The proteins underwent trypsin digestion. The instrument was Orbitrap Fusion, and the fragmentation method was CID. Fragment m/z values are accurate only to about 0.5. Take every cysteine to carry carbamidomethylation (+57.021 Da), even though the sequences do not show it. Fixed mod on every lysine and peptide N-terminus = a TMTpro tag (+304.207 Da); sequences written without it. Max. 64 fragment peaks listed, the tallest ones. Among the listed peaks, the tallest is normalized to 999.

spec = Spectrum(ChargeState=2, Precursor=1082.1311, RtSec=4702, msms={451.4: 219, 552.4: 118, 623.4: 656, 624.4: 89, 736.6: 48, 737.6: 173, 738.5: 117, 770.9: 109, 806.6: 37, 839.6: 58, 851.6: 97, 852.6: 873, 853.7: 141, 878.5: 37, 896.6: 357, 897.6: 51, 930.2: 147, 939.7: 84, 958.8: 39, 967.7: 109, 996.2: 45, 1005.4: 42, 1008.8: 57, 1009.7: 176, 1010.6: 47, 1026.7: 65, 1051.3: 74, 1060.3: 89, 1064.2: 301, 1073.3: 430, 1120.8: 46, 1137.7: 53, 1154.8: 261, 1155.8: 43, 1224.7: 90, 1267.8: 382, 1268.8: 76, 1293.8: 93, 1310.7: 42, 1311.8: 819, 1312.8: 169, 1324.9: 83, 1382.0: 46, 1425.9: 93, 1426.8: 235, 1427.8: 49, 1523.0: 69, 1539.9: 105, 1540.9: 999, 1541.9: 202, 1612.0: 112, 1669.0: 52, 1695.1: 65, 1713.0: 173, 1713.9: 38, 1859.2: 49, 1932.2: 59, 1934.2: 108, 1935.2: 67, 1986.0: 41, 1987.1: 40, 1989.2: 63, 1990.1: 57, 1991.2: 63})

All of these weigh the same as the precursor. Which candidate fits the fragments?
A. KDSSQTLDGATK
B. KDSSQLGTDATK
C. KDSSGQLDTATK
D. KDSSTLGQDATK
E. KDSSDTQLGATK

B fits best. Matched b and y ions per candidate: 18 for A, 24 for B, 18 for C, 18 for D and 16 for E.

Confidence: 99%
Ion assignments:
y1 451.4
y2 552.4
y3 623.4
y4 738.5
y5 839.6
y6 896.6
y9 1224.7
y10 1311.8
y11 1426.8
b1 737.6
b2 852.6
b3 939.7
b4 1026.7
b5 1154.8
b6 1267.8
b7 1324.9
b8 1425.9
b9 1540.9
b9++ 770.9
b10 1612.0
b10++ 806.6
b11 1713.0
y6-H2O 878.5
y8-NH3 1120.8
y10-H2O 1293.8
b4-H2O 1008.8
b9-H2O 1523.0
b11-H2O 1695.1
y7 or b4-NH3 1009.7
p-H2O++ 1073.3
y3 isotope 624.4
b2 isotope 853.7
y6 isotope 897.6
b5 isotope 1155.8
b6 isotope 1268.8
y10 isotope 1312.8
y11 isotope 1427.8
b9 isotope 1541.9
b11 isotope 1713.9